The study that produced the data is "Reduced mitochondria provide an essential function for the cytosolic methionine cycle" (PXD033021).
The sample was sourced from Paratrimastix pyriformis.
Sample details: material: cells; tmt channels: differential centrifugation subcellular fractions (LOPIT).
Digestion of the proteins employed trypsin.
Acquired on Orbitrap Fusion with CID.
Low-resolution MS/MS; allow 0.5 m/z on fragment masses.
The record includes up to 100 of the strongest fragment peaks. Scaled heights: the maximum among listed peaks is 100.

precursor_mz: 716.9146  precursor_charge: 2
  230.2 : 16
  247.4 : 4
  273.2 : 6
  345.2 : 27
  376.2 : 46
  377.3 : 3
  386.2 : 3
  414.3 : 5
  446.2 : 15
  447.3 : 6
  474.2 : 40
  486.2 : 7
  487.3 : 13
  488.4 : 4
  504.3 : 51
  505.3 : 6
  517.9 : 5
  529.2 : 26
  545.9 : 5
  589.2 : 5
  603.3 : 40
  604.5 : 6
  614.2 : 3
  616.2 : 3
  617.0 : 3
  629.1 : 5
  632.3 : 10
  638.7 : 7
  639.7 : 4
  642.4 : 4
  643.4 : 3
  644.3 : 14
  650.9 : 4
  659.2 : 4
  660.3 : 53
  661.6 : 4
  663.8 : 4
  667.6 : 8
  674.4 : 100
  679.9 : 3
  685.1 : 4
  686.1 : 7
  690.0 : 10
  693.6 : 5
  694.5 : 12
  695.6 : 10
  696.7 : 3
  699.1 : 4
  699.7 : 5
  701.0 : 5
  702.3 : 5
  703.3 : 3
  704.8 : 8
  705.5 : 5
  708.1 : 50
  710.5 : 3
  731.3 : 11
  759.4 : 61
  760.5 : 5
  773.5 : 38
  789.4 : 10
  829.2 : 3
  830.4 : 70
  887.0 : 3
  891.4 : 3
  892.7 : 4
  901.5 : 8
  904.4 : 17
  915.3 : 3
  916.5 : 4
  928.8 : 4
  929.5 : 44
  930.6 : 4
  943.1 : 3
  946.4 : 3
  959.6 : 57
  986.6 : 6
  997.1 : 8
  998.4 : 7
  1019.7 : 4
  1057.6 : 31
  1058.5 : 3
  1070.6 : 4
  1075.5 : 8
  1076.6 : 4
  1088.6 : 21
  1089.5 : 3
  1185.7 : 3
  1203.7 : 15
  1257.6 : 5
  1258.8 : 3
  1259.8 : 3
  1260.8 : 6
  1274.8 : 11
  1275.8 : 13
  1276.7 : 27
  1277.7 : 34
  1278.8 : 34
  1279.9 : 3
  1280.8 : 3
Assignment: (+229.16)-DEWVAVQK(+229.16) (0.99)
Chemical formula: C60[13C]8H107N13[15N]2O18
Monoisotopic mass: 1431.8128 Da
Share of listed intensity explained: 62%
Species: Paratrimastix pyriformis
Residues whose order the peaks leave open: none
Peak labels: y4 674.4 | b5 830.4 | b4 759.4 | y6 959.6 | b3 660.3 | y2 504.3 | parent-H2O^2 708.1 | y1 376.2 | b6 929.5 | b2 474.2 | y3 603.3 | y5 773.5 | b7 1057.6 | b1 345.2 | y7 1088.6 | a2 446.2 | y2-NH3 487.3 | a3 632.3 | a6 901.5 | y3 iso1 604.5 | y2 iso1 505.3 | b4 iso1 760.5 | b6 iso1 930.6 | b3-H2O 642.4 | y2-NH3 iso1 488.4 | y7-H2O 1070.6 | y7 iso1 1089.5 | b7 iso1 1058.5 | y1 iso1 377.3